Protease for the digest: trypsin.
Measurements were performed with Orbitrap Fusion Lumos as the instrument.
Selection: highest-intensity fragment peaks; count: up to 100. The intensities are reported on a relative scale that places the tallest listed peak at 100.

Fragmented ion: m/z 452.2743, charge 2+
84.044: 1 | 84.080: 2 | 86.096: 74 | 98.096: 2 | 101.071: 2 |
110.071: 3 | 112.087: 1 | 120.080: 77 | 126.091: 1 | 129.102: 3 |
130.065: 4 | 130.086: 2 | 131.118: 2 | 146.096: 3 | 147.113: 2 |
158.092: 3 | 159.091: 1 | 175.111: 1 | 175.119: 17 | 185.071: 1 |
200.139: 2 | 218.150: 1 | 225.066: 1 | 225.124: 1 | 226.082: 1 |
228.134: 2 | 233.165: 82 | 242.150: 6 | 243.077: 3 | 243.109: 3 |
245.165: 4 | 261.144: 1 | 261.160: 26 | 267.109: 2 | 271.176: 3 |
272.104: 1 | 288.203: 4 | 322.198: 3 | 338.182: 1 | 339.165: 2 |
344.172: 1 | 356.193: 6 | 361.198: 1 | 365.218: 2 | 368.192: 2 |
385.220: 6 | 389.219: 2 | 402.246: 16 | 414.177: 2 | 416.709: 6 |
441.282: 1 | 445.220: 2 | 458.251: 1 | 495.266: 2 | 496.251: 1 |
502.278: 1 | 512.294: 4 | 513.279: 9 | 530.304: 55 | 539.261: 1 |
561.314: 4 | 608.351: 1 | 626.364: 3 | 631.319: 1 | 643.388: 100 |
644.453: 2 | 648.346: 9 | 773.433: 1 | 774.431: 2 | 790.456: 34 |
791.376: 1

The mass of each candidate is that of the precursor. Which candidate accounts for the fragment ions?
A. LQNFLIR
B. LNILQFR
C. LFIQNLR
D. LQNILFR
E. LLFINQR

The answer is C.

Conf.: 99%
Peak identities: immonium Q-NH3 = 84.044, immonium L/I = 86.096, immonium Q = 101.071, immonium R-NH3 = 112.087, immonium F = 120.080, y1-NH3 = 158.092, y1 = 175.119, int NL-CO = 200.139, int NL = 228.134, a2 = 233.165, int IQ = 242.150, int QN = 243.109, b2 = 261.160, y2-NH3 = 271.176, y2 = 288.203, y5^2+ = 322.198, int IQN = 356.193, y3-NH3 = 385.220, int FIQ = 389.219, y3 = 402.246, y4-H2O = 512.294, y4-NH3 = 513.279, y4 = 530.304, y5-NH3 = 626.364, y5 = 643.388, y6-NH3 = 773.433, y6 = 790.456